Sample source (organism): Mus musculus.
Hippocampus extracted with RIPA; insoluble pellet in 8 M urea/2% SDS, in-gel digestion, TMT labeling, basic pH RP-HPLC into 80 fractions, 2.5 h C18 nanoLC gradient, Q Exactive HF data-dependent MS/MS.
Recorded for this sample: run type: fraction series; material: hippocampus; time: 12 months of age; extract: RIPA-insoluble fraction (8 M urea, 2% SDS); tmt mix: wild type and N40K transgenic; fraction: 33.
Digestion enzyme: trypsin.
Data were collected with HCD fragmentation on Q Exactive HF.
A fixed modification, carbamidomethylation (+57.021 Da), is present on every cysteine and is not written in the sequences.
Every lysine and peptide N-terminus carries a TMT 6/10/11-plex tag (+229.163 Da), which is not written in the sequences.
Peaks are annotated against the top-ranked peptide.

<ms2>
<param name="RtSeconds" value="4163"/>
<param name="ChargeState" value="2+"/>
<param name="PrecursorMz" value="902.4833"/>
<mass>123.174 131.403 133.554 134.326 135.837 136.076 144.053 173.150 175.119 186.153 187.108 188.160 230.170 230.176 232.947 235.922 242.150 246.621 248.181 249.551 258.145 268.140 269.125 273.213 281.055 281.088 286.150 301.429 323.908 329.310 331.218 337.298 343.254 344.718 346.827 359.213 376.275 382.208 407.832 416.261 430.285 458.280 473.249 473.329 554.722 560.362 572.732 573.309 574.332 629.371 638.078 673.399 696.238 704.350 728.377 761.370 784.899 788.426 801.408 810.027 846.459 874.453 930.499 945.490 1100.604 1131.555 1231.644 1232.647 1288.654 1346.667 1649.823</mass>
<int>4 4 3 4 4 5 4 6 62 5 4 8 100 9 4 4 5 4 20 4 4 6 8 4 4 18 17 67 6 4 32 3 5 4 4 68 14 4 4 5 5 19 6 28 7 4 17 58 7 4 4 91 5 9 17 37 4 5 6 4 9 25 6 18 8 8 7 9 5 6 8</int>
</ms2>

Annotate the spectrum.
y1 at 175.119, y3 at 416.261, y5 at 574.332, y6 at 673.399, y7 at 788.426, y9 at 930.499, y11 at 1100.604, y12 at 1231.644, y13 at 1346.667, b1 at 359.213, b2 at 458.280, b3 at 573.309, b4 at 704.350, b5 at 761.370, b6 at 874.453, b7 at 945.490, b9 at 1131.555, y2-NH3 at 286.150, a1 at 331.218, a2 at 430.285, a6 at 846.459, internal-LQ at 242.150, internal-VGT at 258.145, whole tag at 230.170, y12 isotope at 1232.647

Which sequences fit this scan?
EVDMGLAADVGTLQR - confident, 99%

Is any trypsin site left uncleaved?
No site was missed.

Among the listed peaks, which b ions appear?
b1, b2, b3, b4, b5, b6, b7 and b9.

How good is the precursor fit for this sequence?
Referenced to the computed m/z of 902.4772, the error is +6.7 ppm.

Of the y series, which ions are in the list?
y1, y3, y5, y6, y7, y9, y11, y12 and y13.